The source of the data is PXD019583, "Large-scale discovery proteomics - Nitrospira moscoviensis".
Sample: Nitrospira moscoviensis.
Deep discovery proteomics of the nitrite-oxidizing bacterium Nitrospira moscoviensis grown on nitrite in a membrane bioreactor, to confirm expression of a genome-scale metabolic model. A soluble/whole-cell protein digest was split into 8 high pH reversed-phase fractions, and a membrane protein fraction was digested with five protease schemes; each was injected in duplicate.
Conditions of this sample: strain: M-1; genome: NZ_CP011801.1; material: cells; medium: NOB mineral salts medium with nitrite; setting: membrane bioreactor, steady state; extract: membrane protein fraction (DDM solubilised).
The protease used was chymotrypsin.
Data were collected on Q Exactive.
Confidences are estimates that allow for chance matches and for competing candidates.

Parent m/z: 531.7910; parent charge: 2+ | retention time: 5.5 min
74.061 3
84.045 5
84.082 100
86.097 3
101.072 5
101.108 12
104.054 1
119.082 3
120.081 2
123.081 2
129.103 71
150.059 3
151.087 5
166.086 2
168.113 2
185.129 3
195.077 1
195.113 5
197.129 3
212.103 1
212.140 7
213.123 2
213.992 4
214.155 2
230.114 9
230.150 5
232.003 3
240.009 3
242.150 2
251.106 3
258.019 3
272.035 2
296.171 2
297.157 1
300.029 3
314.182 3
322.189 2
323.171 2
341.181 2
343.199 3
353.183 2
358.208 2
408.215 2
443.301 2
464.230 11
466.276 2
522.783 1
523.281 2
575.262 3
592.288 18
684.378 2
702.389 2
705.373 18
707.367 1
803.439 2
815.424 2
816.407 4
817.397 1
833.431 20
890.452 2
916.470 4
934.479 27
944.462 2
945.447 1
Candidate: KTQIQGRTM
How sure: firm, 99%
Mods: none
Matched intensity: 62%
Bond coverage: 7 of 8
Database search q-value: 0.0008
Source protein: Large ribosomal subunit protein uL6 (rplF, A0A0K2G9V7)
Location: 95-103
Protein's organism: Nitrospira moscoviensis
Neutral mass: 1061.567 Da
Specificity: one end was not made by the enzyme
Residues the ladder does not order: G6-R7
Explained peaks:
T immonium: 74.061
Q-NH3 immonium: 84.045
K-NH3 immonium: 84.082
L/I immonium: 86.097
Q immonium: 101.072
a1: 101.108
M immonium: 104.054
y1: 150.059
b2-H2O: 212.140
b2-NH3: 213.123
b2: 230.150
y2: 251.106
b3-NH3: 341.181
internal TQI: 343.199
b3: 358.208
y7-H2O^2: 408.215
y4: 464.230
p-H2O^2: 522.783
p-NH3^2: 523.281
y5-NH3: 575.262
y5: 592.288
y6: 705.373
y7-H2O: 815.424
y7-NH3: 816.407
y7: 833.431
y8-H2O: 916.470
y8: 934.479